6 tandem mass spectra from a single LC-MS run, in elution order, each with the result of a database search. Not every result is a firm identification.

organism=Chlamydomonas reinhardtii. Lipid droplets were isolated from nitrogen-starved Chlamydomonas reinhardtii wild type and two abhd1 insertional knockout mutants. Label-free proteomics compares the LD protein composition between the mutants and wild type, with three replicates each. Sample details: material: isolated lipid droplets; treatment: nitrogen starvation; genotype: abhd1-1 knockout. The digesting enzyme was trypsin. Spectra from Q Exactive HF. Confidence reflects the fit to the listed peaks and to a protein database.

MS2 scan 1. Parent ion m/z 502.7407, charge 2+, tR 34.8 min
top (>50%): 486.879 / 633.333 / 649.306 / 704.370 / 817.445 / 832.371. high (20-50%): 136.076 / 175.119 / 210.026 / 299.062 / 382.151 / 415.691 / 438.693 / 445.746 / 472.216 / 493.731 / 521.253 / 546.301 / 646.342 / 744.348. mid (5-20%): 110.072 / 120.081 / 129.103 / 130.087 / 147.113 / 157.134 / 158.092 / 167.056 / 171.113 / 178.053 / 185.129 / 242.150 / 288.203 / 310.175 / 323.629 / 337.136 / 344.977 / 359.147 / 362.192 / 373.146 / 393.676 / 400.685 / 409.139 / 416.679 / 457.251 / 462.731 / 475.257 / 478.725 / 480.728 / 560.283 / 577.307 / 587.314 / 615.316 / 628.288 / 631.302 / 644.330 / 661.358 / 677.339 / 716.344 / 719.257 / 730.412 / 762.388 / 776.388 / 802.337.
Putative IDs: unknown
Observed mass: 1003.467 Da

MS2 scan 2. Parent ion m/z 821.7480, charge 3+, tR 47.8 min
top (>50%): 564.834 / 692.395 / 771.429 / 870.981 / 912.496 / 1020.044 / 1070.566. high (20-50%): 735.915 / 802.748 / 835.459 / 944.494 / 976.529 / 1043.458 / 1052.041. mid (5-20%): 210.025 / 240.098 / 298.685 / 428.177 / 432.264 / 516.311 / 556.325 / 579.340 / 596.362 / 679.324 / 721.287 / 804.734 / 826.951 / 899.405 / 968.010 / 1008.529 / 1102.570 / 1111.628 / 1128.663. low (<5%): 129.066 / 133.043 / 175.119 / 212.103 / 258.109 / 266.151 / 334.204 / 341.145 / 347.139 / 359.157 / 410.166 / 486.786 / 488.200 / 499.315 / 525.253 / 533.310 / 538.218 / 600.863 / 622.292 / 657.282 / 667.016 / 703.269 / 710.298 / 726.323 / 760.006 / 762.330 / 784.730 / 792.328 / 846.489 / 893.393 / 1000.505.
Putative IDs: not identified
Observed mass: 2462.222 Da

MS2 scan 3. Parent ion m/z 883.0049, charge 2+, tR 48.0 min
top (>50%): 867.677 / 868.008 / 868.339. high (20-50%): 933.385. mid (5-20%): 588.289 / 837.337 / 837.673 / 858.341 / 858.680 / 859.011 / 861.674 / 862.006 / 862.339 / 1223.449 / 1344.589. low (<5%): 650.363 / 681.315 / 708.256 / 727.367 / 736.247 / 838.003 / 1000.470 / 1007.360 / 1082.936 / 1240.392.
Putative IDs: no confident match
Observed mass: 1763.995 Da

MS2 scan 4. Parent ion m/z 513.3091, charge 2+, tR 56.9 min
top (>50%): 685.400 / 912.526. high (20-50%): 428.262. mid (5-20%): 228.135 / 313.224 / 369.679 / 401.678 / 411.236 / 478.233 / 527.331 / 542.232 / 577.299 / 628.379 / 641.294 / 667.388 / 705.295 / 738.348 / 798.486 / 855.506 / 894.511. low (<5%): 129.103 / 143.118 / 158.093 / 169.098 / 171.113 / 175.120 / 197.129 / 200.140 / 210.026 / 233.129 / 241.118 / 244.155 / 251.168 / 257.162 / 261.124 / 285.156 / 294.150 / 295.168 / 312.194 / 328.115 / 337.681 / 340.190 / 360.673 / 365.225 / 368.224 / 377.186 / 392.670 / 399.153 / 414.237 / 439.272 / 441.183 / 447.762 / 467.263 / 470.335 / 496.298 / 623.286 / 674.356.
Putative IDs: {"LNLGAATPLR": 0.85}
Molecular formula: C45H80N14O13
Precursor mass error: +0.7 ppm
From protein: Uncharacterized protein (CHLRE_11g467759v5, A0A2K3D7X5)
Observed mass: 1024.604 Da
Matched peaks:
685.400  y7
912.526  y9
628.379  y6
667.388  y7-H2O
228.135  b2
894.511  y9-H2O
798.486  y8
313.224  a3
175.120  y1
143.118  LG-CO internal
171.113  LG internal
200.140  a2
312.194  TPL internal
158.093  y1-NH3
285.156  NLG internal
447.762  y9-H2O 2+

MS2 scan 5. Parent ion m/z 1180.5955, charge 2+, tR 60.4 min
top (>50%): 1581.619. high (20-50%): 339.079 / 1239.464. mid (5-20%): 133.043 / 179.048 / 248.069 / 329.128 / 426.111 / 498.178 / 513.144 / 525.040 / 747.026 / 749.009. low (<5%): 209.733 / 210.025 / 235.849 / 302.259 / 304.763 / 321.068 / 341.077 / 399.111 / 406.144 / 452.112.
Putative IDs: not identified
Observed mass: 2359.176 Da

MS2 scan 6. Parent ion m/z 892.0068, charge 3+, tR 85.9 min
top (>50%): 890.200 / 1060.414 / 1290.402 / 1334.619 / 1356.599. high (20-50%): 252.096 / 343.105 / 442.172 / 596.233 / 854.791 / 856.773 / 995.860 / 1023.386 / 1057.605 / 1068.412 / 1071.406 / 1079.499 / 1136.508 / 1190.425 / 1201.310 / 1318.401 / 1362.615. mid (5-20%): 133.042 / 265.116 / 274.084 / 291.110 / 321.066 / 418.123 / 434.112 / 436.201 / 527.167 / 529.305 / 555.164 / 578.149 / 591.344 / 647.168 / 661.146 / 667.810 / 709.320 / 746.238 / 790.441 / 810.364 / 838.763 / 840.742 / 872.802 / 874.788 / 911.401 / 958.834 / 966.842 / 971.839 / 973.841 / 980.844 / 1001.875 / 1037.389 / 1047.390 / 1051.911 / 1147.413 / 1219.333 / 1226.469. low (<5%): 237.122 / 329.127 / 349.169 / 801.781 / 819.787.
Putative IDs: unknown
Observed mass: 2672.999 Da